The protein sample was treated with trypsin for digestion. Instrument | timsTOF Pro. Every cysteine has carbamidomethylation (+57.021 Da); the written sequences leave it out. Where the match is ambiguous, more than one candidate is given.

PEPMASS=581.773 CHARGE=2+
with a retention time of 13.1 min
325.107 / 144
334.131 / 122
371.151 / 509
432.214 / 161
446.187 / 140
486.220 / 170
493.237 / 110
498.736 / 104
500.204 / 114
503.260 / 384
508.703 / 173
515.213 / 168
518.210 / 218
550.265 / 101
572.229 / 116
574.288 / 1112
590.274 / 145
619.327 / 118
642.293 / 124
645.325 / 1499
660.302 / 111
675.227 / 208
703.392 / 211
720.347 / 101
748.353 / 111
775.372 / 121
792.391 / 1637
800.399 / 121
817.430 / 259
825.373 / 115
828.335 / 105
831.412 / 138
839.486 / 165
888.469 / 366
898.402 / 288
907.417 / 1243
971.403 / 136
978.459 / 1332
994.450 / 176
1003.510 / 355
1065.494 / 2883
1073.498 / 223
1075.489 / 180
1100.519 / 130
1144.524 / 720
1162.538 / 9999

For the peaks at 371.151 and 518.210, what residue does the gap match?
The peaks are 147.059 apart, matching phenylalanine (F) with residue mass 147.068.

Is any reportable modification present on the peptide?
Negative.

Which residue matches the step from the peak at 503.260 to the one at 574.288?
Here the gap is 71.028, a match for alanine (A) with its residue mass of 71.037.

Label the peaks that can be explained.
371.15: b4; 432.21: y3; 486.22: y4-NH3; 500.20: b5-H2O; 503.26: y4; 518.21: b5; 574.29: y5; 642.29: b7-H2O; 645.33: y6; 660.30: b7; 775.37: y7-NH3; 792.39: y7; 907.42: y8; 971.40: b10-NH3; 978.46: y9; 1065.49: y10; 1162.54: prec

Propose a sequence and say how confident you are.
1) PSADFAAAQER (confidence 0.99)

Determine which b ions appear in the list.
b4, b5 and b7.